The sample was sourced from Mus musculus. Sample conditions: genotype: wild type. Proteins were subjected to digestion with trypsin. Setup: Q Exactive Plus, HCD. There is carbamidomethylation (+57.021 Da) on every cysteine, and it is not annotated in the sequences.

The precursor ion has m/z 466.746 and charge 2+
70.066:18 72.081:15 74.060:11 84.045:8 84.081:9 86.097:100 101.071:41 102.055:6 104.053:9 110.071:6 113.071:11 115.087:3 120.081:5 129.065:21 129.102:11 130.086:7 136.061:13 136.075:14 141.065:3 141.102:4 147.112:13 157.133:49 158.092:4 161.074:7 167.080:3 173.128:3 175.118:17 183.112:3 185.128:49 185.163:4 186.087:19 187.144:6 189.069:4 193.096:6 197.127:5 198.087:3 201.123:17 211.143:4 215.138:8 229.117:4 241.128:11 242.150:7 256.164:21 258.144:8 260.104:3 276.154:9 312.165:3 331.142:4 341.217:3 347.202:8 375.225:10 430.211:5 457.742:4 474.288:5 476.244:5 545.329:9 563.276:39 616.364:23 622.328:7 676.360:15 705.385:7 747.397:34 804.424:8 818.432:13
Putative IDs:
- GAGMAAVVEK (0.99)
Elemental formula: C39H69N11O13S
Calculated monoisotopic mass: 931.4797 Da
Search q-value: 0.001
Protein's organism: Mus musculus
Cleavage: one end was not made by the enzyme
Order not fixed by the main ion series: G1-A2
What each peak is:
immonium V	72.081
immonium E-H2O	84.045
immonium K-NH3	84.081
a2	101.071
immonium E	102.055
immonium M	104.053
b2	129.065
y1-H2O	129.102
y1-NH3	130.086
y1	147.112
a3	158.092
b3	186.087
internal AAV	242.150
y2-H2O	258.144
internal AGM	260.104
y2	276.154
internal AGMA	331.142
internal AAVV	341.217
y3	375.225
parent-H2O^2	457.742
y4	474.288
y5	545.329
y6	616.364
y7	747.397
y8	804.424